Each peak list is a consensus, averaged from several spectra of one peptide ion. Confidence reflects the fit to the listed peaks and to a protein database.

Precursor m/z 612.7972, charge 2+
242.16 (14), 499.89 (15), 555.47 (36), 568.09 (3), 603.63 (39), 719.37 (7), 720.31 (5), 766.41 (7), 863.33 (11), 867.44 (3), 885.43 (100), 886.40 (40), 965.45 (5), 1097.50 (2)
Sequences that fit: {"KIPS[Phospho]IEDSQK": "90%", "KIPSIEDS[Phospho]QK": "10%"}
The peaks do not settle the modification site.
Mods: phosphorylation on S4
Elemental formula: C49H86N13O21P
Calculated mass: 1223.5799 Da
Peak labels under the best match: 242.16 is b2, 499.89 is y9-H3PO4^2, 603.63 is prec-H2O^2, 719.37 is y6, 863.33 is b7, 885.43 is y8-H3PO4, 886.40 is y7, 965.45 is y8-H2O

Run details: Source species: Plasmodium falciparum. Peptide fragmentation: CID. Low-resolution MS/MS; allow 0.5 m/z on fragment masses.